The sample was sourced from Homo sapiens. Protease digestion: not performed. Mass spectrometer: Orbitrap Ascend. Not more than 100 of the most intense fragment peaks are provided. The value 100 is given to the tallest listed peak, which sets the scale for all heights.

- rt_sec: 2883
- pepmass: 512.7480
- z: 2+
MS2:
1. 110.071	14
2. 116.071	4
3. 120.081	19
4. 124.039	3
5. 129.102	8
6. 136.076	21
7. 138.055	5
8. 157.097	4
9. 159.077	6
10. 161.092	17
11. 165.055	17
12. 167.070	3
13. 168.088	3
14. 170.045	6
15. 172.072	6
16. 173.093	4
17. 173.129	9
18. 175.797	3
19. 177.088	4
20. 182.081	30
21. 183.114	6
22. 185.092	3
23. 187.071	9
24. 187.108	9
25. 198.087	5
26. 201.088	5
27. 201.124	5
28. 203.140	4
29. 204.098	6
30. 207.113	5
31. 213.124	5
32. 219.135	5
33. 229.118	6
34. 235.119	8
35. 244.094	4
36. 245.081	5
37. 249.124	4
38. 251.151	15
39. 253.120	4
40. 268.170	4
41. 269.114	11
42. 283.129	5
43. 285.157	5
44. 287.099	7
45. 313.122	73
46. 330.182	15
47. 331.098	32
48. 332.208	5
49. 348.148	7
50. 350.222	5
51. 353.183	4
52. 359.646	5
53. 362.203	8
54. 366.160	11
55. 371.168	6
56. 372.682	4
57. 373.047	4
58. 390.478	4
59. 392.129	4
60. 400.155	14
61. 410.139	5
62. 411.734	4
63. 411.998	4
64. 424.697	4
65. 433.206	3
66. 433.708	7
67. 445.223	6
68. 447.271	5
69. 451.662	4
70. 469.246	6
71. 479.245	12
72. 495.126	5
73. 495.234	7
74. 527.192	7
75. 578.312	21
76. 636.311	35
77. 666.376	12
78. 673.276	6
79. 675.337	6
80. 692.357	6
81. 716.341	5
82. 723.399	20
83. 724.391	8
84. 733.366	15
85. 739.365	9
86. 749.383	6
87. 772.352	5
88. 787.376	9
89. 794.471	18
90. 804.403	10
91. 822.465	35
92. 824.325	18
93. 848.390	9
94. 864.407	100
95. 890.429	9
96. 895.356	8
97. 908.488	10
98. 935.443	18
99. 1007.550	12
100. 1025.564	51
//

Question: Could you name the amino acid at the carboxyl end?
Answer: Alanine, i.e. A.

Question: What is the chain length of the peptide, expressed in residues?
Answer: It contains 10 residues.

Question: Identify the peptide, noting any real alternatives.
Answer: MPHLVNGDAA (0.99)

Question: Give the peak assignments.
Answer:
ion	m/z
y2	161.09
b3	366.16
b4	479.25
b5	578.31
b6	692.36
b7	749.38
b8	864.41
b9	935.44
b3-H2O	348.15
b6-NH3	675.34
GDA internal	244.09
NGD internal	287.10
HLV internal	350.22
PHLV internal	447.27
immonium H	110.07

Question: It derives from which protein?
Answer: Fibronectin type III domain-containing protein 3B (FNDC3B, Q53EP0), residues 26 to 35.